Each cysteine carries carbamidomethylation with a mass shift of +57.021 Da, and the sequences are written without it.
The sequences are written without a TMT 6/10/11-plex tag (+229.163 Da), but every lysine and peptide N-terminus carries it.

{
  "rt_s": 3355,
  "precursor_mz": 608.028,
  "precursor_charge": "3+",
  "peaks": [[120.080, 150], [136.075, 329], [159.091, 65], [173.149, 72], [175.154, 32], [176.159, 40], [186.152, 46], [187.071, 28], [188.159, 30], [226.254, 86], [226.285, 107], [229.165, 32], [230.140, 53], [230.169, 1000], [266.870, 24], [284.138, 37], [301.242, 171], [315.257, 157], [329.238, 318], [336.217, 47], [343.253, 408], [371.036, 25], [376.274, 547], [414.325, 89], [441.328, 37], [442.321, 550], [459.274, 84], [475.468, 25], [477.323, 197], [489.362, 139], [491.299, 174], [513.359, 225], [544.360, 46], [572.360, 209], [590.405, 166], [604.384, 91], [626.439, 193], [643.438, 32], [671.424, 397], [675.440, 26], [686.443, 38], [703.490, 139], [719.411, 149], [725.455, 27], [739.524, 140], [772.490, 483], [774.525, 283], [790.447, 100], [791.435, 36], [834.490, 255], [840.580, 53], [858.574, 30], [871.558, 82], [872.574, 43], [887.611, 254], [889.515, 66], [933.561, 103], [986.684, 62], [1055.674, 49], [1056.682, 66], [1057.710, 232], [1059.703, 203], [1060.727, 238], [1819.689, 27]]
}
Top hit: TQLVYVVADLDK (99%)
PTMs: only the fixed ones | Molecular formula: C78[13C]8H142N16[15N]2O24 | Theoretical neutral mass: 1821.0653 Da | Bond coverage: 10 of 11 | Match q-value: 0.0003 | Source protein: Conserved oligomeric Golgi complex subunit 2 (COG2, Q14746) | Protein positions: 511-522
Identified fragments: 136.075 is imm(Y), 230.169 is cleaved tag, 376.274 is y1, 459.274 is b2, 491.299 is y2, 544.360 is a3, 572.360 is b3, 604.384 is y3, 671.424 is b4, 719.411 is y4, 790.447 is y5, 834.490 is b5, 889.515 is y6, 933.561 is b6

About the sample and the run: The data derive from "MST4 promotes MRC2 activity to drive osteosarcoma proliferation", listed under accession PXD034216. The sample comes from Homo sapiens. Conditions of this sample: strain: SaOS-2; material: osteosarcoma cells; tmt mix: MST4 overexpression and empty vector control, three replicates each. Proteins were digested with trypsin. Which instrument and fragmentation? Orbitrap Fusion and HCD.